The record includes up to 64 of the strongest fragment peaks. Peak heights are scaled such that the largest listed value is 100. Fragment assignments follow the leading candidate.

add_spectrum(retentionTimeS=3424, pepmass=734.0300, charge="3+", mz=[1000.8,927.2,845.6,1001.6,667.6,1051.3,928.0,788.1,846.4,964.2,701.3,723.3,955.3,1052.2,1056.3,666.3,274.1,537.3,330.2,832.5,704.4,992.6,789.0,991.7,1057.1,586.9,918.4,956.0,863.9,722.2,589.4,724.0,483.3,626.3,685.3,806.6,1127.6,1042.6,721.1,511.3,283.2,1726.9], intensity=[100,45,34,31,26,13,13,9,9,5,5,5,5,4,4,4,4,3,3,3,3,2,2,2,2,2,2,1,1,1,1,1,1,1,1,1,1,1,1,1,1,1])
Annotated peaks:
274.1 y2 +VR
589.4 y5 +TVD
704.4 y6 +D
832.5 y7 +Q
537.3 y9^2 +LK
666.3 y12^2 +SAV
723.3 y13^2 +D
788.1 y14^2 +E
845.6 y15^2 +D
927.2 y16^2 +Y
1000.8 y17^2 +F
667.6 y17^3
1051.3 y18^2 +T
701.3 y18^3
511.3 b4
626.3 b5 +D
1127.6 b10
964.2 b17^2
991.7 y17-18^2
330.2 b3-18
Best candidate: VTFYDEDSAVLKQDTVDVR
ID confidence: very high
Alternative assignments: none
Modified residues: none
Calculated monoisotopic mass: 2199.0695 Da
Precursor error: -0.6 ppm
Share of listed intensity explained: 75%

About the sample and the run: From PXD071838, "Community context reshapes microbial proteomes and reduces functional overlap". Peptides were generated by digestion with trypsin. Note that fragmentation was by CID. Fragment tolerance: 0.5 m/z.